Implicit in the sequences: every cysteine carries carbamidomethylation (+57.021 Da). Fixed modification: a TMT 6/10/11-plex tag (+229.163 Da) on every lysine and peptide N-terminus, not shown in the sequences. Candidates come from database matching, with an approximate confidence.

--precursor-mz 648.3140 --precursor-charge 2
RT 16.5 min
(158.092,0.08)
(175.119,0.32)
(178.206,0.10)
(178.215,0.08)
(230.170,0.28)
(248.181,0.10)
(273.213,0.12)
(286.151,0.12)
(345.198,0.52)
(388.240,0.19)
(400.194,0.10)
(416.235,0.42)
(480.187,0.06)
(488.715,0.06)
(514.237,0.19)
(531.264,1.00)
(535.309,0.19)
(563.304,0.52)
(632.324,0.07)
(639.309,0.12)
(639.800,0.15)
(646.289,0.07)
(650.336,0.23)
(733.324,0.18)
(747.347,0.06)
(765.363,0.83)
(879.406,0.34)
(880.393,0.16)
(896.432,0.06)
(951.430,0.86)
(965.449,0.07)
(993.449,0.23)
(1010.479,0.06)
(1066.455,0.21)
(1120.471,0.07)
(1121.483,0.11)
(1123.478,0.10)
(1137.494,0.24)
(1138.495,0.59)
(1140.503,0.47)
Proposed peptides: {"DAFSDNNQR": "near certain"}
Formula: C50[13C]4H83N16[15N]O20
Theoretical neutral mass: 1294.6105 Da
Precursor error: +2.3 ppm
Intensity explained: 75%
Cleavages seen: 8 of 8
Species: Felis catus
Residues the ladder does not order: none
Peak identities: 175.12 y1; 531.26 y4; 646.29 y5; 733.32 y6; 880.39 y7; 951.43 y8; 345.20 b1; 416.24 b2; 563.30 b3; 650.34 b4; 765.36 b5; 879.41 b6; 993.45 b7; 158.09 y1-17; 286.15 y2-17; 400.19 y3-17; 514.24 y4-17; 632.32 b4-18; 747.35 b5-18; 388.24 a2; 535.31 a3; 965.45 a7; 639.31 precursor-18(2+); 639.80 precursor-17(2+); 230.17 whole tag

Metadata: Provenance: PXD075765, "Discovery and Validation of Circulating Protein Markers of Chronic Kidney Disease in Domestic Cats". The analysed material came from Felis catus. The proteins underwent trypsin digestion. Source instrument: Orbitrap Fusion Lumos.